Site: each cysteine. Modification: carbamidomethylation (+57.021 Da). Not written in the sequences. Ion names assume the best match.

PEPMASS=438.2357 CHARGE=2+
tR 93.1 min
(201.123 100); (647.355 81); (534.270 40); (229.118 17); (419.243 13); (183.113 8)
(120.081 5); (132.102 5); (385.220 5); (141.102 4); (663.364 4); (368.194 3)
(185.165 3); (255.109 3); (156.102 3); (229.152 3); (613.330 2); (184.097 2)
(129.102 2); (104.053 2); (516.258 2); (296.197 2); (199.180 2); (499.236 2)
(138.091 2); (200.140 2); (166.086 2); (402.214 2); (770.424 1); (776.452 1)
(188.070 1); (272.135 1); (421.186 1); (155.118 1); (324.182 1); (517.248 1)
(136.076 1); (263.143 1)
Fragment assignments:
132.10 y1
263.14 y2
419.24 y3
534.27 y4
647.36 y5
324.18 y5 2+
229.12 b2
613.33 b5
402.21 y3-NH3
516.26 y4-H2O
517.25 y4-NH3
201.12 a2
272.14 internal DR
385.22 internal LDR
104.05 M immonium
Sequence: DLLDRML (0.99)
Modifications: none
Elemental formula: C37H66N10O12S
Mass error: -1.6 ppm
Intensity explained: 83%
Cleavages seen: 5 of 6
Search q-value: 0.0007
Protein: Mitogen-activated protein kinase 3 (MAPK3, P27361)
Location: 305-311
Species: Homo sapiens
Measured neutral mass: 874.457 Da

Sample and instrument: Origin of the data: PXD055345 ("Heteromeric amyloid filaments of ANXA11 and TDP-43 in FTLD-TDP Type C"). The origin of the sample is Homo sapiens. Experimental condition: material: prefrontal cortex, sarkosyl-insoluble filament extract; clinical group: FTLD-TDP type C; extract: sarkosyl-insoluble, chymotrypsin digest; fraction: 3. The peptides come from proteins digested with chymotrypsin. MS2 spectra: HCD, acquired on Q Exactive Plus.